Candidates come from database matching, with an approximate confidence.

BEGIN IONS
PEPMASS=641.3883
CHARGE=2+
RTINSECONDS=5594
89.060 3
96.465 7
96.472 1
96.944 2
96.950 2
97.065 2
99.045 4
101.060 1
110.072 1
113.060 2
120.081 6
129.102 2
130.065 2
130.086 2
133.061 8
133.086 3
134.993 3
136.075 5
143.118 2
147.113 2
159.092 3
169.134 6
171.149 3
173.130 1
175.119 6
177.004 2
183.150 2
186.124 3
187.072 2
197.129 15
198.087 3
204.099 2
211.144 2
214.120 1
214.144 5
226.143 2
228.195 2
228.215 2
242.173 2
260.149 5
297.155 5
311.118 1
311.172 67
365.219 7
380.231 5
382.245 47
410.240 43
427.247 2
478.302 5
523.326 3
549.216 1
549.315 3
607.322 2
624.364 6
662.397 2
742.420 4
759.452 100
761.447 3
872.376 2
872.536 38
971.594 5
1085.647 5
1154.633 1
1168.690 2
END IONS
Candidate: [+26.0157]-LGNVLPINFLR
Assignment confidence: fairly confident, 85%
Not ruled out: anything else [doubtful, 15%]
Calculated monoisotopic mass: 1280.7605 Da
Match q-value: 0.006
Measured neutral mass: 1280.762 Da
Order not shown by the fragments: L1-G2, N8-L10
Identified fragments:
120.081  F immonium
169.134  a2
175.119  y1
183.150  internal LP-28
186.124  internal NV-28
197.129  b2
211.144  internal LP
214.120  internal NV
311.172  b3
380.231  y6^2+
382.245  a4
410.240  b4
523.326  b5
549.315  y4
662.397  y5
742.420  y6-17
759.452  y6
872.536  y7
1085.647  y9

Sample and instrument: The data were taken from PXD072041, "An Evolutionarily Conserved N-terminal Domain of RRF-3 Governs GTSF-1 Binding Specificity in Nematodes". Species in the dataset: Caenorhabditis briggsae and Pristionchus pacificus. The enzyme used for digestion was trypsin. For these measurements the instrument was Q Exactive Plus and fragmentation was done by HCD.